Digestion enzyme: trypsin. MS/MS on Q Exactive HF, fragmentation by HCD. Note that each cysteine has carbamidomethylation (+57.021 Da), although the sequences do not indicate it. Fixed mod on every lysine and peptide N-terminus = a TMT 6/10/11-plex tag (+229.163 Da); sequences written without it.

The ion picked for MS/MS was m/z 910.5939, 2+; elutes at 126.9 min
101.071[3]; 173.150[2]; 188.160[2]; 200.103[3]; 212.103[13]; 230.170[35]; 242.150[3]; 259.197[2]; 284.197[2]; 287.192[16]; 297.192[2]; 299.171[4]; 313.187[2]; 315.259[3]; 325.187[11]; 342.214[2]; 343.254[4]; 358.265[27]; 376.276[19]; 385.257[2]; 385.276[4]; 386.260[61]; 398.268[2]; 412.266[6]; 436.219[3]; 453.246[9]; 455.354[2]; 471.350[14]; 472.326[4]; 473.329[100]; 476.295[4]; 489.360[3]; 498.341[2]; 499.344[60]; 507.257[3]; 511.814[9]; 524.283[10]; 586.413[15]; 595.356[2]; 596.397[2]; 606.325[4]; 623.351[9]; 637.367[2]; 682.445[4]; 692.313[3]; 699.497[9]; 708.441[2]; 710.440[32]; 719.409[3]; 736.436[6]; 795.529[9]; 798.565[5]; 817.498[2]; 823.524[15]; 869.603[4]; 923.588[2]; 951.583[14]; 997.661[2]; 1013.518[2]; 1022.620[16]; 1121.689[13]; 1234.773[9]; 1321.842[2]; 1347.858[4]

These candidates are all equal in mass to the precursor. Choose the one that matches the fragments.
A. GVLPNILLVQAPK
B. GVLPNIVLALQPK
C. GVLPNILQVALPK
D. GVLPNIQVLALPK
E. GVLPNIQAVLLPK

GVLPNIQAVLLPK (E).

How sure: high, 99%
Marked peaks:
376.276: y1
473.329: y2
586.413: y3
699.497: y4
798.565: y5
869.603: y6
997.661: y7
1321.842: y10
287.192: b1
386.260: b2
499.344: b3
596.397: b4
710.440: b5
823.524: b6
951.583: b7
1022.620: b8
1121.689: b9
1234.773: b10
1347.858: b11
259.197: a1
358.265: a2
471.350: a3
682.445: a5
795.529: a6
923.588: a7
200.103: QA internal
212.103: PN internal
242.150: IQ internal
284.197: AVL internal
299.171: QAV internal
313.187: IQA internal
325.187: LPN internal
453.246: PNIQ internal
524.283: PNIQA internal
623.351: PNIQAV internal
101.071: Imm-Q
230.170: intact tag